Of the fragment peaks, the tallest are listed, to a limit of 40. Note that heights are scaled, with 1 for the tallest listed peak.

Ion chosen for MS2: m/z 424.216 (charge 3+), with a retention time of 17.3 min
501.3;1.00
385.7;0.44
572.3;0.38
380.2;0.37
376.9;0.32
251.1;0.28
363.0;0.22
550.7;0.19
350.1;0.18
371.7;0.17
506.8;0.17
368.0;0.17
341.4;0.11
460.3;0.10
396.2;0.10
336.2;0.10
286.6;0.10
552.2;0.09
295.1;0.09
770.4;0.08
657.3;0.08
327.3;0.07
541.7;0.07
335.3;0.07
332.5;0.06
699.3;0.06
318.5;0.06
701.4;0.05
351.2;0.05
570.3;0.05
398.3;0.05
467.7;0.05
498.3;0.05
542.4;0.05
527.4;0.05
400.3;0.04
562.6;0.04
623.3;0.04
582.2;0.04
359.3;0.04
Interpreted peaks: 251.1 [y4++], 286.6 [y5++], 327.3 [b3], 341.4 [b6-H2O++], 350.1 [b6++], 376.9 [b7-H2O++], 385.7 [b7++], 498.3 [b9++], 501.3 [y4], 550.7 [y9++], 570.3 [b5], 572.3 [y5], 699.3 [b6], 701.4 [y6], 770.4 [b7]
Sequence: GLRNEEAPQEK - high
PTMs: none | Formula: C52H87N17O20 | Monoisotopic mass: 1269.6313 Da | Explained intensity: 59% | Bond coverage: 6 of 10 | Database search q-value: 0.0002 | Neutral mass: 1269.626 Da

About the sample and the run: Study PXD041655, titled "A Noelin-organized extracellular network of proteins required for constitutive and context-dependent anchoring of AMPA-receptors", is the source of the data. The study covers Mus musculus and Rattus norvegicus. Digestion was done with trypsin. Fragmentation: CID. Low-resolution MS/MS; allow 0.5 m/z on fragment masses.